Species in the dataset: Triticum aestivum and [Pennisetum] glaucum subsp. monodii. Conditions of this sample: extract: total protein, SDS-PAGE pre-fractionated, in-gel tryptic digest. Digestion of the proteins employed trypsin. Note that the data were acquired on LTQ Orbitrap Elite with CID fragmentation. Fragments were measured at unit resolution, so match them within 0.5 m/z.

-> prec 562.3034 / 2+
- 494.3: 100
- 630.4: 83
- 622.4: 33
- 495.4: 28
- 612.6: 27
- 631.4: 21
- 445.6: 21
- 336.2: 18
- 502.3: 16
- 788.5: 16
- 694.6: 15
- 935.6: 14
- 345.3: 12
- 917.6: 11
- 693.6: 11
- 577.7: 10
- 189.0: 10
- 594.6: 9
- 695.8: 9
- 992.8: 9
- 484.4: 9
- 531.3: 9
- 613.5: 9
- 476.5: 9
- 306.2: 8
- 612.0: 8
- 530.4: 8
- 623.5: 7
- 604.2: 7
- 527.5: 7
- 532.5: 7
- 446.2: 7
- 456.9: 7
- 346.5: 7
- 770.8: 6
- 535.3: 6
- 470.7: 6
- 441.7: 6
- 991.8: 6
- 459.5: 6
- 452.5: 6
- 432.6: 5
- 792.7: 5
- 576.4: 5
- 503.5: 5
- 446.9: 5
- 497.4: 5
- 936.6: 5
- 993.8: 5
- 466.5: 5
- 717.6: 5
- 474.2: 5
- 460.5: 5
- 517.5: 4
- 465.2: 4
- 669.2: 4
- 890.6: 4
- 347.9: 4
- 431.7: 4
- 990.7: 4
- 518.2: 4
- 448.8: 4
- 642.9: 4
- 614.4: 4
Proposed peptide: ITSSLQSAFGI (almost certain)
Mass error: +0.1 ppm; Matched intensity: 50%; Bonds covered: 4 of 10; From protein: Golgi apparatus membrane protein TVP23 (CFC21_005962, A0A9R1IPY0); Measured neutral mass: 1122.592 Da; Residues the ladder does not order: I1-L5, S7-A8, G10-I11
Marked peaks: 336.2 -> y3; 484.4 -> b5-H2O; 494.3 -> y5; 495.4 -> y5 M+1; 502.3 -> b5; 622.4 -> y6; 623.5 -> y6 M+1; 630.4 -> b6; 631.4 -> b6 M+1; 788.5 -> b8; 917.6 -> b9-H2O; 935.6 -> b9; 936.6 -> b9 M+1